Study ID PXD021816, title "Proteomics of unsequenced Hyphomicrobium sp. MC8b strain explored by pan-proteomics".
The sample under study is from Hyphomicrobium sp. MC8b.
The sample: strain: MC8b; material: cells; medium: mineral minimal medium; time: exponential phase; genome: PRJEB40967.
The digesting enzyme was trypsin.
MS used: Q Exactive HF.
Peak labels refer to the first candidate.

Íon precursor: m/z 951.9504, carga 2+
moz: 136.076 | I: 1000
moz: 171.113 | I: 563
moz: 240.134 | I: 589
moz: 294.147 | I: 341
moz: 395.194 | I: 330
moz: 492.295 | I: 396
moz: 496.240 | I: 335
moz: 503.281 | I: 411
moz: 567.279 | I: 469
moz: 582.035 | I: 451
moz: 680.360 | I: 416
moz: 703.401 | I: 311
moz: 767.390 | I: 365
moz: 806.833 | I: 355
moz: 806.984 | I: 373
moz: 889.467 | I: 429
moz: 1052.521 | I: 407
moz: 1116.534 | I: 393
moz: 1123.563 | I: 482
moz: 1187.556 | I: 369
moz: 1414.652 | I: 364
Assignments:
| m/z | ion |
|---|---|
| 136.076 | imm Y |
| 171.113 | b2 |
| 240.134 | b3-H2O |
| 294.147 | y2 |
| 395.194 | y3 |
| 496.240 | y4 |
| 503.281 | y5-CH4SO |
| 567.279 | y5 |
| 680.360 | y6 |
| 767.390 | y7 |
| 889.467 | y8-CH4SO |
| 1116.534 | y9 |
| 1187.556 | y10 |
Matches:
1. VASASDNAAYWSIATTM(ox)K [very high, 99%]
Mods: oxidation on M17; Formula: C82H127N21O29S; Error: +1.7 ppm; Bonds covered: 9 of 17; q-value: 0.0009; Protein match: Flagellin (SAMN04488557_3059, A0A1I7NRJ5); Measured neutral mass: 1901.886 Da